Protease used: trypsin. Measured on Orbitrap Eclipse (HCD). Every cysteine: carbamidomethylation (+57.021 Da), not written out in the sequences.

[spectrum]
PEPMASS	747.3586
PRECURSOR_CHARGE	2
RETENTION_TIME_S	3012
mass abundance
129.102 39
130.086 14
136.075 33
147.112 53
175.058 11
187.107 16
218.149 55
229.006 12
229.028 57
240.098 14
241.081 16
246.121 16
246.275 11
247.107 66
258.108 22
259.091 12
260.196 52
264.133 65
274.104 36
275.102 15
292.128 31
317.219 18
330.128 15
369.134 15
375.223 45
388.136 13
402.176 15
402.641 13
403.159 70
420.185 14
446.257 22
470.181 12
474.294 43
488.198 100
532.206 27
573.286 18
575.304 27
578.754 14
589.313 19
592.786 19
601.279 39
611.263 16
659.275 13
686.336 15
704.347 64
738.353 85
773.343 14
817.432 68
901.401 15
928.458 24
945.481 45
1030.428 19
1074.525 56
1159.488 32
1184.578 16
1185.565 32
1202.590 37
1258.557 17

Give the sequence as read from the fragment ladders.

The precursor, m/z 747.3586 with charge state 2+, has neutral mass 1492.703 Da.

y series, reading in from the C-terminus, initial value water plus a proton (19.018):
y1 147.112: +128.094 = K
y2 218.149: +71.037 = A
y3 317.219: +99.070 = V
y4 446.257: +129.038 = E
y5 575.304: +129.047 = E
y6 704.347: +129.043 = E
y7 817.432: +113.085 = L/I
y8 945.481: +128.049 = Q
y9 1074.525: +129.044 = E
y10 1202.590: +128.065 = Q
From: last y ion; to: whole peptide (MH+); difference: 291.12 = maybe Q + Y; order not shown

b ladder (N-terminus first), start = proton (1.007):
b2 292.128: +291.121 = maybe Q + Y; order not shown
b3 420.185: +128.057 = Q

Reading, N- to C-terminus: [gap 291.121]QEQLEEEVAK (unresolved stretches are given as masses). Read L as L or I.

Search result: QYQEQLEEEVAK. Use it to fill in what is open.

- QY: calculated 291.122, observed 291.121
Its calculated mass is 1492.705 Da, and the precursor gives 1492.703.

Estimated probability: 99%
What each peak is: 147.112: y(1)+ +K, 218.149: y(2)+ +A, 317.219: y(3)+ +V, 446.257: y(4)+ +E, 575.304: y(5)+ +E, 704.347: y(6)+ +E, 817.432: y(7)+ +L, 945.481: y(8)+ +Q, 1074.525: y(9)+ +E, 1202.590: y(10)+ +Q, 292.128: b(2)+ +QY, 420.185: b(3)+ +Q, 129.102: y(1)-H2O+, 130.086: y(1)-NH3+, 686.336: y(6)-H2O+, 928.458: y(8)-NH3+, 1184.578: y(10)-H2O+, 1185.565: y(10)-NH3+, 592.786: y(10)-H2O++, 275.102: b(2)-NH3+, 402.176: b(3)-H2O+, 403.159: b(3)-NH3+, 532.206: b(4)-NH3+, 659.275: b(5)-H2O+, 773.343: b(6)-NH3+, 901.401: b(7)-H2O+, 1030.428: b(8)-H2O+, 1159.488: b(9)-H2O+, 1258.557: b(10)-H2O+, 264.133: a(2)+, 738.353: parent-H2O++, 240.098: QE-H2O internal, 241.081: EE-H2O internal, 258.108: QE internal, 259.091: EE internal, 388.136: EEE internal, 136.075: imm. Y